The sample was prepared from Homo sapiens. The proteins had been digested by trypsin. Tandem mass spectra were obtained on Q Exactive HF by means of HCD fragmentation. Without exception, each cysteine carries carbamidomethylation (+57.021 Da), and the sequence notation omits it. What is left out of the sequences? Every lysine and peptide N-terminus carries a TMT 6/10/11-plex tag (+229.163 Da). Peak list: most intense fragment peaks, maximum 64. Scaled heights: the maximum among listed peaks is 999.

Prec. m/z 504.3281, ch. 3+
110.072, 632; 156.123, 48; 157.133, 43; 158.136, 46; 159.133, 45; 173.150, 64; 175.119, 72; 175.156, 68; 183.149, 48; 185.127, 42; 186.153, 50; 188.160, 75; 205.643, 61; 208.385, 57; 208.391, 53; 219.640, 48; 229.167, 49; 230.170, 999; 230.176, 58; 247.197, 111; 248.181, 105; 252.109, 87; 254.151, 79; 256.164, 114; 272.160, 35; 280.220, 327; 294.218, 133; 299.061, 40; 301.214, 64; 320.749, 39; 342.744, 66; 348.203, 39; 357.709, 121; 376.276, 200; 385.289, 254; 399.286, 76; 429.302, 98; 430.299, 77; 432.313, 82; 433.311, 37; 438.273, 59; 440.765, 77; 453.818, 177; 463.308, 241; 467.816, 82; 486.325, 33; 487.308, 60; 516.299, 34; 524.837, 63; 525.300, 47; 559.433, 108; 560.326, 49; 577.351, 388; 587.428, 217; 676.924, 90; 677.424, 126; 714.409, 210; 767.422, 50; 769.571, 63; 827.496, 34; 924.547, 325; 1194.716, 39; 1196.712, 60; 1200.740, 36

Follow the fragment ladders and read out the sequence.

The uncharged mass of the precursor at m/z 504.3281 (3+) is 1509.962 Da.

y fragments, read from the C-terminus, starting with one water and one proton (19.018):
y1 376.276: +357.258 = K(+229.16)
y2 463.308: +87.032 = S
y3 577.351: +114.043 = N
y4 714.409: +137.058 = H
y5 827.496: +113.087 = L/I
y6 924.547: +97.051 = P
Whole peptide (MH+) minus the last y ion: 586.42 = K(+229.16) with the terminal +229.16

For the matched peptide, KPIHNSK, the calculated mass is 1509.960 Da. These steps cannot tell L from I.

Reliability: 0.99
Annotation: H immonium at 110.07; tag ion at 230.17; internal HN at 252.11; b1^2 at 294.22; b2^2 at 342.74; internal PIH at 348.20; y4^2 at 357.71; y1 at 376.28; b3^2 at 399.29; y2 at 463.31; b4^2 at 467.82; b5^2 at 524.84; a1 at 559.43; y3-17 at 560.33; y3 at 577.35; b1 at 587.43; y4 at 714.41; a3 at 769.57; y5 at 827.50; y6 at 924.55